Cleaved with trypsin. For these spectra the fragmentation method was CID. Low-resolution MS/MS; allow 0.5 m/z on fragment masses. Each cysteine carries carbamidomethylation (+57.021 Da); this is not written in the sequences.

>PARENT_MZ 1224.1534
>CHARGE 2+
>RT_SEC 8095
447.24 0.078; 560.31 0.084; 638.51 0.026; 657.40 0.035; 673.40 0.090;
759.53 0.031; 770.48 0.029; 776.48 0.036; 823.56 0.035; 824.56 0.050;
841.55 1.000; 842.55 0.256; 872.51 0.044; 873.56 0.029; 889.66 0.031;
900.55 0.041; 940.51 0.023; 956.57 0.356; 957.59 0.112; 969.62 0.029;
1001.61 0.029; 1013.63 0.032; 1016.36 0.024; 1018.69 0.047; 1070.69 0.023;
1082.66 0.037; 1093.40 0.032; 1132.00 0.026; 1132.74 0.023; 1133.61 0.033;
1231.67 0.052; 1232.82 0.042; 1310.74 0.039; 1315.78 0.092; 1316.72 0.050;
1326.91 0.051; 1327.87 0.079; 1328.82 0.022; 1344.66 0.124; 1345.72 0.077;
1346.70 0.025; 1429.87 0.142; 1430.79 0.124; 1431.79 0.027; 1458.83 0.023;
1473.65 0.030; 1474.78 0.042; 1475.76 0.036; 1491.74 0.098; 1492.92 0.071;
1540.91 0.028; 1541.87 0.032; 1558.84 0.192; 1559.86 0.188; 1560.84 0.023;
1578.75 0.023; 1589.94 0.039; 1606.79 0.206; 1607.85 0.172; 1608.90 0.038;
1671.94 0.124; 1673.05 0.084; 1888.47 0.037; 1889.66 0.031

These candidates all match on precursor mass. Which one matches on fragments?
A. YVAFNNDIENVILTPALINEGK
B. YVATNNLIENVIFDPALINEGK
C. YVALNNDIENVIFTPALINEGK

Best fit: B

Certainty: 99%
Explained peaks:
ion	m/z
y4	447.24
y5 +I	560.31
y6 +L	673.40
y8 +PA	841.55
y9 +D	956.57
y12 +VIF	1315.78
y13 +N	1429.87
y14 +E	1558.84
y15 +I	1671.94
b7	776.48
b9 +IE	1018.69
b10 +N	1132.74
b11 +V	1231.67
b12 +I	1344.66
b13 +F	1491.74
b14 +D	1606.79
y8-H2O	823.56
y8-NH3	824.56
y14-H2O	1540.91
y14-NH3	1541.87
b7-NH3	759.53
b8-NH3	872.51
b9-NH3	1001.61
b13-NH3	1474.78
b14-NH3	1589.94
y8 iso1	842.55
b8-NH3 iso1	873.56
y9 iso1	957.59
b11 iso1	1232.82
b12 iso1	1345.72
y13 iso1	1430.79
b13-NH3 iso1	1475.76
b13 iso1	1492.92
y14 iso1	1559.86
b14 iso1	1607.85
y15 iso1	1673.05